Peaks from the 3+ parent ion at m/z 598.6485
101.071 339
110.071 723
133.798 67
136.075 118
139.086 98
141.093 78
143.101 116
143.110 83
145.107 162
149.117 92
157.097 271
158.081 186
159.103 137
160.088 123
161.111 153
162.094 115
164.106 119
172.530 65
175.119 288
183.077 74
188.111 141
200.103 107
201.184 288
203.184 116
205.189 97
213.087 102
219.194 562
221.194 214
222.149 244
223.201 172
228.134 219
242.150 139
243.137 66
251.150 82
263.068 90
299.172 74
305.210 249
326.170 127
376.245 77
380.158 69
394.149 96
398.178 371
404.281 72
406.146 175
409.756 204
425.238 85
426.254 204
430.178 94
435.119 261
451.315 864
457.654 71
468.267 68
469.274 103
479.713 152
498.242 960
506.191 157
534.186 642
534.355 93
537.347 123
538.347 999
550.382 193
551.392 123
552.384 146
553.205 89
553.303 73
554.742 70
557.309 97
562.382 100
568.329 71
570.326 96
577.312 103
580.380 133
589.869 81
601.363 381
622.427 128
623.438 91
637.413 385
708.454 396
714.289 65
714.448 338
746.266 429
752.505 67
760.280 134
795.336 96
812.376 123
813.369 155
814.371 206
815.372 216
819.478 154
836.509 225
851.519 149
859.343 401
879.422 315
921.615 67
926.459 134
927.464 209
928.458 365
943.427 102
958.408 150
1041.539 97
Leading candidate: M(+15.99)DGDVPDIVQAVSK(+304.21) (confidence 0.99)
Elemental formula: C69[13C]7H128N19[15N]O27S | Taxon: Phaeodactylum tricornutum | Residues the ladder does not order: M1-D2, G3-D4, P6-D7
What each peak is:
101.07: imm Q
263.07: b2
299.17: internal-VQA
305.21: tag ion
326.17: internal-PDI
409.76: y5-H2O^2
425.24: internal-VPDI
435.12: b4
451.32: y1
506.19: a5
534.19: b5
538.35: y2
577.31: prec-CH4SO^3
637.41: y3
708.45: y4
746.27: b7
819.48: y5-NH3
836.51: y5
859.34: b8
958.41: b9

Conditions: The origin of the sample is Phaeodactylum tricornutum. The sample: material: cells. Proteolytic enzyme: trypsin. Data were collected on LTQ Orbitrap Velos.